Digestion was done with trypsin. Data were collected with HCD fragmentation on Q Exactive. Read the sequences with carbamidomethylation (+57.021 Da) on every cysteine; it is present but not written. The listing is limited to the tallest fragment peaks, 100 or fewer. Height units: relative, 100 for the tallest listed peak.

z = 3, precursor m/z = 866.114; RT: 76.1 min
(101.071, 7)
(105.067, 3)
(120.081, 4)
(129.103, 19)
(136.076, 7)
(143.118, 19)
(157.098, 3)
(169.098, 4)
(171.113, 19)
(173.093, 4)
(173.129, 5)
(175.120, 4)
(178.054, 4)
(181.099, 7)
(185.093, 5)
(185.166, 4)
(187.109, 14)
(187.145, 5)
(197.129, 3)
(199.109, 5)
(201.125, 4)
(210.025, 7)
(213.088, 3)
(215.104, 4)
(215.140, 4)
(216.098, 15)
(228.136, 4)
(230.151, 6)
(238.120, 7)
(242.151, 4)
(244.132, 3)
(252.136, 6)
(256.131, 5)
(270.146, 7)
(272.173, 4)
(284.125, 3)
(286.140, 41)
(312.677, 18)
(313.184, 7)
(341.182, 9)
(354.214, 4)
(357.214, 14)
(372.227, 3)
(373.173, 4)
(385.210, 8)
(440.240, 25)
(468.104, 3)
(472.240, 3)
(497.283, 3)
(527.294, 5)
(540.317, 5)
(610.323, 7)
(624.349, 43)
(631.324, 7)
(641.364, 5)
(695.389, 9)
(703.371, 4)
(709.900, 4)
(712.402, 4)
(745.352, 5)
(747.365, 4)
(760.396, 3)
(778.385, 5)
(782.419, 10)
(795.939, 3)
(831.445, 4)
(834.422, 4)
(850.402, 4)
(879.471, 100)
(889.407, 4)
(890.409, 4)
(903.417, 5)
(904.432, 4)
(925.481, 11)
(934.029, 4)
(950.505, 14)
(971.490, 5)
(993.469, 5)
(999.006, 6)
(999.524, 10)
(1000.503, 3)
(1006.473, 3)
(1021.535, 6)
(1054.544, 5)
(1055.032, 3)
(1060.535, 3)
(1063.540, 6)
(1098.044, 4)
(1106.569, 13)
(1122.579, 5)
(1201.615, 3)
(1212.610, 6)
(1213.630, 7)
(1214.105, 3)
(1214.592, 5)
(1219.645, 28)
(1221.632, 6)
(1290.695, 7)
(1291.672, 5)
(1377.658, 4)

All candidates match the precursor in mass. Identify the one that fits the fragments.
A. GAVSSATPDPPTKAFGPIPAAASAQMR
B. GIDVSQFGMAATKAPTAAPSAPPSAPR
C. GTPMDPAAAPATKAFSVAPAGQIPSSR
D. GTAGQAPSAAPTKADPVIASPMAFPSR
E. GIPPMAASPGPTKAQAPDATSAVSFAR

(B)
Totals of matched b and y ions: 2 for A, 29 for B, 4 for C, 2 for D and 4 for E.

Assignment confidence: almost certain, 99%
Interpreted peaks: y1 (175.12), y2 (272.17), y5 (527.29), y6 (624.35), y6++ (312.68), y7 (695.39), y8 (782.42), y9 (879.47), y9++ (440.24), y10 (950.51), y11 (1021.54), y12 (1122.58), y13 (1219.65), y13++ (610.32), y14 (1290.70), y15++ (709.90), y17++ (795.94), y18++ (831.45), y20++ (925.48), y21++ (999.01), y23++ (1106.57), y25++ (1213.63), b2 (171.11), b3 (286.14), b4 (385.21), b5 (472.24), b7 (747.37), b10 (1006.47), b14 (1377.66), y13-H2O (1201.62), y22-NH3++ (1054.54), y23-NH3++ (1098.04), a2 (143.12), a4 (357.21), int(PS-CO) (157.10), int(AP) (169.10), int(AT) (173.09), int(PT-H2O) (181.10), int(PS) (185.09), int(VS) (187.11), int(PT) (199.11), int(DV) (215.10), int(SQ) (216.10), int(TK) (230.15), int(APS-H2O) (238.12), int(AAT) (244.13), int(APT-H2O) (252.14), int(APS) (256.13), int(APT) (270.15), int(APTA) (341.18), int(AATK) (372.23), Imm-Q (101.07), Imm-F (120.08)